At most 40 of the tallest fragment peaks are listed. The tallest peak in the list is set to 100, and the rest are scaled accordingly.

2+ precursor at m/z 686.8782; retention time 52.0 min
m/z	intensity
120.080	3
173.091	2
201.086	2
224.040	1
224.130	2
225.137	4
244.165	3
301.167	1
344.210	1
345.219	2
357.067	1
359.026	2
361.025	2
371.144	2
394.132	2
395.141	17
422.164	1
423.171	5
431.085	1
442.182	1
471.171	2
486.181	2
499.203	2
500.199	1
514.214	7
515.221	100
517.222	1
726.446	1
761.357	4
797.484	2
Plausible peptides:
1. AEFDLAALNALPK (0.90)
Mods: none
Bonds covered: 4 of 12
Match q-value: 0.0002
Neutral mass: 1371.742 Da
What each peak is:
| m/z | ion |
|---|---|
| 244.165 | y2 +PK |
| 726.446 | y7 |
| 797.484 | y8 +A |
| 201.086 | b2 +AE |
| 173.091 | a2 |
| 120.080 | immonium F |

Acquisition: Protein digestion was performed with trypsin. Data were collected on Q Exactive HF.